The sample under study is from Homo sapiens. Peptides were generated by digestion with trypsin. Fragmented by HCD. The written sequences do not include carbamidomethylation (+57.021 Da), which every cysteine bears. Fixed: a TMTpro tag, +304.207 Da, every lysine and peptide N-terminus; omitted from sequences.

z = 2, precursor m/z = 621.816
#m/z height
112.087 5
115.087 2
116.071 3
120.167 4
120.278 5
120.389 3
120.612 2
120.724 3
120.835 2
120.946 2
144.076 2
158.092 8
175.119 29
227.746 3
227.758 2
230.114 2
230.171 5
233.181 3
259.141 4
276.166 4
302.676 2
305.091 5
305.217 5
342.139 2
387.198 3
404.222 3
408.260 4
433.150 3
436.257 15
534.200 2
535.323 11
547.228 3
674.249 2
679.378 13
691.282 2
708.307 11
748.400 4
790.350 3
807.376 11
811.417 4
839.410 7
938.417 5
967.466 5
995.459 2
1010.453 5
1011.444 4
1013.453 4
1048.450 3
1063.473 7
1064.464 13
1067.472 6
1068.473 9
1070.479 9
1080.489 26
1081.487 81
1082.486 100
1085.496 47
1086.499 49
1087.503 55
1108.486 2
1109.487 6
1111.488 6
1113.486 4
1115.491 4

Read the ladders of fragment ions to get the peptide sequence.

Charge 2+ and m/z 621.816 put the neutral mass of the precursor at 1241.617 Da.

y ions read from the C-terminal end; the starting point is water plus a proton (19.018):
y1 175.119: +156.101 = R
y2 276.166: +101.047 = T
y3 404.222: +128.056 = Q
y ion 708.307: +304.085 = a gap, left open
y ion 807.376: +99.069 = V
From the final y ion to the full peptide (MH+): 435.25 = M with the terminal +304.21

b series, N-terminal residue first, counted from a proton (1.007):
b1 436.257: +435.250 = M with the terminal +304.21
b2 535.323: +99.066 = V
b4 679.378: +144.055 = a gap that fits G + S (order open)
b5 839.410: +160.032 = C(+57.02)
b6 967.466: +128.056 = Q
Difference between MH+ less water and the last b ion: 257.15 = a gap that fits R + T (order open)

Combined: MV<144.055>CQTR. These steps give only the mass of each gap.

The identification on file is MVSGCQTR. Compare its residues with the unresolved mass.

SG accounts for the 144.055 gap (calc. 144.053).
Whole peptide: calculated 1241.618 Da, measured 1241.617.

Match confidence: 99%
Annotated peaks: 175.119: y1, 436.257: b1, 679.378: b4, 535.323: b2, 807.376: y7, 708.307: y6, 158.092: y1-17, 839.410: b5, 305.091: SGC internal, 305.217: whole tag, 112.087: immonium R-17, 967.466: b6, 408.260: a1, 259.141: y2-17, 276.166: y2, 811.417: a5, 433.150: SGCQ internal, 404.222: y3, 387.198: y3-17, 790.350: y7-17, 547.228: y4-17, 691.282: y6-17